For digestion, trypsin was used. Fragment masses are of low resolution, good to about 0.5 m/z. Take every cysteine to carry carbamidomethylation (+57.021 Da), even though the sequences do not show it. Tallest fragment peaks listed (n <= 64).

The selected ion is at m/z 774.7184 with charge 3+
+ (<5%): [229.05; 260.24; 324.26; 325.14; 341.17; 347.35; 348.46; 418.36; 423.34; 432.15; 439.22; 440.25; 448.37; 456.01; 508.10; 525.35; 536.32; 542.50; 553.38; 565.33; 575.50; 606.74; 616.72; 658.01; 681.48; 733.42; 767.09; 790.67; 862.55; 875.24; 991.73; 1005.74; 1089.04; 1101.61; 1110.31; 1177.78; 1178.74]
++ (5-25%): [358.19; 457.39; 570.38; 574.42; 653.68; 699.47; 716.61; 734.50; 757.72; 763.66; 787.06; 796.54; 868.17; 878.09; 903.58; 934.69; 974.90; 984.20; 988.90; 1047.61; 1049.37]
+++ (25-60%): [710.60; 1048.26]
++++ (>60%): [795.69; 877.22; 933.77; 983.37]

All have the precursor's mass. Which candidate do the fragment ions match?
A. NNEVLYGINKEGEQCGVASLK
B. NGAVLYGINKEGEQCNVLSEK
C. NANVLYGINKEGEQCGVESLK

Option A, NNEVLYGINKEGEQCGVASLK. Matched fragment ions of the b and y series: 27 for A, 4 for B and 8 for C.

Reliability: high, 99%
Peaks accounted for: 260.24 y2+, 347.35 y3+, 418.36 y4+, 574.42 y6+, 734.50 y7+, 862.55 y8+, 653.68 y12++, 710.60 y13++, 767.09 y14++, 795.69 y15++, 877.22 y16++, 933.77 y17++, 983.37 y18++, 1047.61 y19++, 358.19 b3+, 457.39 b4+, 570.38 b5+, 733.42 b6+, 903.58 b8+, 440.25 b4-NH3+, 553.38 b5-NH3+